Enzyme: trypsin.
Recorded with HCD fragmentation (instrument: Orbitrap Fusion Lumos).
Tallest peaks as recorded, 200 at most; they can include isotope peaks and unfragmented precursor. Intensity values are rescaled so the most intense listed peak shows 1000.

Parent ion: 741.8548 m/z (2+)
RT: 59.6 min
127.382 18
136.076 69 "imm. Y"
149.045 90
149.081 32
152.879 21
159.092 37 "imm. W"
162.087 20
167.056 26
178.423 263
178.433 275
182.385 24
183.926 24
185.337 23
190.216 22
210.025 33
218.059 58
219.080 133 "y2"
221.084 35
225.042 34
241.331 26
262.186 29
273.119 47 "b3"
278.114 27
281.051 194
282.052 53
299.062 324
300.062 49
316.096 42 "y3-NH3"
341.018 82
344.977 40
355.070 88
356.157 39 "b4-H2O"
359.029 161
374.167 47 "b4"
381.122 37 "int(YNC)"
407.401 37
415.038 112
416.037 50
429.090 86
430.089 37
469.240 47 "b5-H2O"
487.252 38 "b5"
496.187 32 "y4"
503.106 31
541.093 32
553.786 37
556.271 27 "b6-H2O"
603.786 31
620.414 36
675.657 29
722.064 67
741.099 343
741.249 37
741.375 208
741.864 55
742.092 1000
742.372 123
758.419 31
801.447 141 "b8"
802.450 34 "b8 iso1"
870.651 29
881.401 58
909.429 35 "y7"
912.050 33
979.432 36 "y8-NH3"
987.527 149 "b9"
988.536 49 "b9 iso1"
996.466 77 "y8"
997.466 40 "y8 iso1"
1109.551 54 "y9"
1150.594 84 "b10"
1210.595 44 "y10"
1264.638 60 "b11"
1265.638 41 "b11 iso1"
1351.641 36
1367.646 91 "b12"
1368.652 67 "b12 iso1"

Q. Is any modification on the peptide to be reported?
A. No modifications to list.

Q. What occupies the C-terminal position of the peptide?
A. It is proline (P).

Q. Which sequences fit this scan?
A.
- SGQTLSKVWYNCP: very high, 99%

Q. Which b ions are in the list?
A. b3, b4, b5, b8, b9, b10, b11 and b12.